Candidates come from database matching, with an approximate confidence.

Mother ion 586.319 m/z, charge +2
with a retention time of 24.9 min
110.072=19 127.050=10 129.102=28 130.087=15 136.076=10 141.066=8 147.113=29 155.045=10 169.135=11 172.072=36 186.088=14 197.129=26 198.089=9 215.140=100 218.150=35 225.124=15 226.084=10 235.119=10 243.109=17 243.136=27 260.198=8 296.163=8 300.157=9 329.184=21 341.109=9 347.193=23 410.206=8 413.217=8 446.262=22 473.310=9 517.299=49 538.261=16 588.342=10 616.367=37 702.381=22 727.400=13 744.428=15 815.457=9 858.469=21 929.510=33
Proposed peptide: ELANQVAVEAK [99%]
Modified residues: none | Molecular formula: C50H86N14O18 | Share of listed intensity explained: 71% | Cleavages seen: 9 of 10 | Observed mass: 1170.623 Da | Order not shown by the fragments: E1-L2
Labelled peaks: y1-H2O = 129.102, y1-NH3 = 130.087, y1 = 147.113, int AN = 186.088, a2 = 215.140, y2 = 218.150, b2-H2O = 225.124, int NQ = 243.109, b2 = 243.136, b3-H2O = 296.163, int AVE = 300.157, y3-H2O = 329.184, y3 = 347.193, b4-H2O = 410.206, int ANQV = 413.217, y4 = 446.262, y5 = 517.299, b5-H2O = 538.261, y6 = 616.367, y7-NH3 = 727.400, y7 = 744.428, y8 = 858.469, y9 = 929.510

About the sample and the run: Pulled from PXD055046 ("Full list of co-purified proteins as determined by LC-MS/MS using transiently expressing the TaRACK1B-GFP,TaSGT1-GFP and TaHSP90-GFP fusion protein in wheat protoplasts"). Species: Triticum aestivum. Experimental condition: material: protoplasts; genotype: transient expression of TaSGT1-GFP; treatment: bait TaSGT1-GFP; time: 16 h after transfection; extract: immunoprecipitation eluate. The enzyme used for digestion was trypsin. The data were collected using HCD fragmentation.